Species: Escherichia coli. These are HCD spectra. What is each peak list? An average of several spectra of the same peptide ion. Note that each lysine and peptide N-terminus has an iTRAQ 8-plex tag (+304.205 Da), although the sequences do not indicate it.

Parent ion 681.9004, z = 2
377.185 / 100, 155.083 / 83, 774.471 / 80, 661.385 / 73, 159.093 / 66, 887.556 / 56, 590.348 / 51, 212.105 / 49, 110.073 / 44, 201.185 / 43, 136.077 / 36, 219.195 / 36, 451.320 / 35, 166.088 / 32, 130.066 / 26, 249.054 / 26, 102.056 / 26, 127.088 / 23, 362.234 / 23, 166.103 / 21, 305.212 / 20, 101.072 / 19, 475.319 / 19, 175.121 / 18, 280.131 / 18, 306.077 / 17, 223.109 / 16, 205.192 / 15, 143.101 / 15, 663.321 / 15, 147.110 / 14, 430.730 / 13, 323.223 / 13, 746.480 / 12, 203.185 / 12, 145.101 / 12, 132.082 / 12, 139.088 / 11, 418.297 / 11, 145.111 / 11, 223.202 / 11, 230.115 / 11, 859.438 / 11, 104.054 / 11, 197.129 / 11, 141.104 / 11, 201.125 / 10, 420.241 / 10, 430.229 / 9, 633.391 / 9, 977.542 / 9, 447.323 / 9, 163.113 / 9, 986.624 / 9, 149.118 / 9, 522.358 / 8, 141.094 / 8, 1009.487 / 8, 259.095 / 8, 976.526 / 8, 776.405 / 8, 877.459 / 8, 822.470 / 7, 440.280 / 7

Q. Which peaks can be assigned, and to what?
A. y_1 166.088 | internal-PGG 212.105 | y_2 223.109 | y_3 280.131 | whole tag 305.212 | b_1 362.234 | y_4 377.185 | a_2 447.323 | b_2 475.319 | b_3 590.348 | a_4 633.391 | b_4 661.385 | a_5 746.480 | b_5 774.471 | b_6 887.556 | b_7 986.624

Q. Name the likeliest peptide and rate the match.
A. GLDAILVPGGF (prob. 0.99)

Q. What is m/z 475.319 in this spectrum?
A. m/z 475.319 is b_2: the first 2 residues (GL), charge 1+.

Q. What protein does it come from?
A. CTP synthase (pyrG, P0A7E5), residues 343 to 353.

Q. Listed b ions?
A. b1, b2, b3, b4, b5, b6 and b7.

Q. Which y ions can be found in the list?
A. y1, y2, y3 and y4.